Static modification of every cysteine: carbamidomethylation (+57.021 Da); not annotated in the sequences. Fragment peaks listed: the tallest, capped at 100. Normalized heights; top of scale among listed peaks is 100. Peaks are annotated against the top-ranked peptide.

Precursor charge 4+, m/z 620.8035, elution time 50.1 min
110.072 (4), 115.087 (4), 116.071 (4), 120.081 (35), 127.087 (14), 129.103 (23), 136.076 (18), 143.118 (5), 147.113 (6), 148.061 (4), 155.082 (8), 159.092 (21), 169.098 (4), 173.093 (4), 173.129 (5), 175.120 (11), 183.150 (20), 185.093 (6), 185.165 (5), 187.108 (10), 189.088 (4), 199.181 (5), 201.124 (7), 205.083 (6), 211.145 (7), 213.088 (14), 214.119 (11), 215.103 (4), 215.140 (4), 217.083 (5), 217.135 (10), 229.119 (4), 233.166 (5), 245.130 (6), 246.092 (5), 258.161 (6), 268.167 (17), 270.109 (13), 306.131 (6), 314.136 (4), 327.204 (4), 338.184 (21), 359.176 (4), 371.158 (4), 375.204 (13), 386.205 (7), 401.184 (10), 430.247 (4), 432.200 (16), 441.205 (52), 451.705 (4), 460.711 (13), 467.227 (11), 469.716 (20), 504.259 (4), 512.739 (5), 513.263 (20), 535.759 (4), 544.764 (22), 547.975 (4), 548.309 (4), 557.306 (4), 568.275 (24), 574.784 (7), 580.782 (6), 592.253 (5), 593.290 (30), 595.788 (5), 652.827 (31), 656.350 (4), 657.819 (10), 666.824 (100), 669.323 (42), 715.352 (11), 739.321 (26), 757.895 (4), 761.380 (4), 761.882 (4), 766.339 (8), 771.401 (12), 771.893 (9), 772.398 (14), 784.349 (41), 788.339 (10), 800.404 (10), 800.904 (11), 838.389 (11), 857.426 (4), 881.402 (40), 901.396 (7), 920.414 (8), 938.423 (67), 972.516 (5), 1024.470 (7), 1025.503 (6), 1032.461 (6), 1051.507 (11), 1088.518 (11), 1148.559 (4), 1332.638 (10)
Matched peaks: 110.072 = Imm-H; 120.081 = Imm-F; 136.076 = Imm-Y; 155.082 = b2-H2O; 173.093 = b2; 175.120 = y1; 183.150 = PL-CO internal; 185.093 = DP-CO internal; 189.088 = DT-CO internal; 211.145 = PL internal; 213.088 = DP internal; 217.083 = DT internal; 217.135 = PF-CO internal; 245.130 = PF internal; 268.167 = PLG internal; 270.109 = GPD internal; 314.136 = PDT internal; 327.204 = TKP internal; 338.184 = y2; 371.158 = GPDT internal; 432.200 = y7-H2O^2; 441.205 = y7^2; 460.711 = y8-H2O^2; 467.227 = y3; 469.716 = y8^2; 535.759 = b9-H2O^2; 544.764 = b9^2; 568.275 = y4; 574.784 = y10^2; 593.290 = b10^2; 657.819 = b11-H2O^2; 666.824 = b11^2; 669.323 = y5; 715.352 = b12^2; 766.339 = y6-H2O; 771.893 = b13^2; 772.398 = b13^2 isotope; 784.349 = y6; 788.339 = PFHYQD internal; 800.404 = b14^2; 800.904 = b14^2 isotope; 881.402 = y7; 920.414 = y8-H2O; 938.423 = y8; 1051.507 = y9; 1088.518 = b9; 1148.559 = y10; 1332.638 = b11
Sequence: ATKPFHYQDPFPLGPDTTEYR 0.99
Mods: none | Chemical formula: C115H162N28O34 | Mass error: +1.6 ppm | Measured neutral mass: 2479.185 Da | Residues whose order the peaks leave open: A1-T2, K3-D9

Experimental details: The sample was digested using trypsin. Spectra were recorded on Orbitrap Fusion Lumos using HCD fragmentation.